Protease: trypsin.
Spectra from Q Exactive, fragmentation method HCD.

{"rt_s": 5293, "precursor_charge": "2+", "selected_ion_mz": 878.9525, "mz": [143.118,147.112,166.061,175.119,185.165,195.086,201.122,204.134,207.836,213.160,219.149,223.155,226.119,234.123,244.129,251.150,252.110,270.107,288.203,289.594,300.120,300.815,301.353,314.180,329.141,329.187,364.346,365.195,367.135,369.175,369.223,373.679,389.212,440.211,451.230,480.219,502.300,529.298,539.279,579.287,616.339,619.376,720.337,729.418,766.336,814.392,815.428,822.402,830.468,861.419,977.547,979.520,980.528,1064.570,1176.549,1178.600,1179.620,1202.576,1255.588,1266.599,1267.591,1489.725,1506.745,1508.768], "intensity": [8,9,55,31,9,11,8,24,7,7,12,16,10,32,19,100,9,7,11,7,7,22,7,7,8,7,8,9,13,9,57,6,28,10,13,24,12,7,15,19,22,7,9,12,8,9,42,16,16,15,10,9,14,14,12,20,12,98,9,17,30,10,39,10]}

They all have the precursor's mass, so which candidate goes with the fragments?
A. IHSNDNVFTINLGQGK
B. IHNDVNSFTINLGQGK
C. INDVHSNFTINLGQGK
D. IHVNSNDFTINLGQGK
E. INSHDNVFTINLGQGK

Answer: B
Series b and y, matched ions: 12 for A, 17 for B, 12 for C, 12 for D and 10 for E.

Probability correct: 0.99
Explained peaks: 251.150 b2; 1506.745 y14; 389.212 y4; 204.134 y2; 480.219 b4; 616.339 y6; 1178.600 y11; 579.287 b5; 822.402 y15++; 223.155 a2; 830.468 y8; 1064.570 y10; 367.135 HND internal; 729.418 y7; 502.300 y5; 977.547 y9; 1489.725 y14-NH3; 1255.588 b11; 147.112 y1; 365.195 b3; 314.180 y3-H2O